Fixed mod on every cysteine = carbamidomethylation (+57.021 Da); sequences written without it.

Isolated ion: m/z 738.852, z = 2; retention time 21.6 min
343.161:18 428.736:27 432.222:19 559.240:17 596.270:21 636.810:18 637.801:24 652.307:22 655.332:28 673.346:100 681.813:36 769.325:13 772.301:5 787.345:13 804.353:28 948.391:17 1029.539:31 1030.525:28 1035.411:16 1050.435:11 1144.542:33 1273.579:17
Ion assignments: 673.346: y6, 1029.539: y9, 636.810: y11 2+, 804.353: b7, 1144.542: b10, 655.332: y6-H2O
Leading candidate: GFNEENLPKDGEK
P(correct): 0.90
Modifications: none
Elemental formula: C63H97N17O24
Calculated mass: 1475.6892 Da
Share of listed intensity explained: 44%
Bond coverage: 4 of 12
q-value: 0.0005
Protein's organism: Flavobacterium johnsoniae
Order not fixed by the main ion series: G1-F2, N3-E4, E5-L7, P8-D10, G11-K13

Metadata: The sample originates from Flavobacterium johnsoniae. The study asks what the TamA-like lipoprotein TamL does in the Bacteroidota Flavobacterium johnsoniae, using an IPTG-controlled TamL depletion strain. Cells were grown with IPTG (TamL expressed) or without it (TamL depleted), and outer membrane fractions and outer membrane vesicles were compared by label-free proteomics, with lipidomics and pull-downs as further analyses. Sample conditions: medium: CYE medium. The digesting enzyme was trypsin. The data come from timsTOF Pro.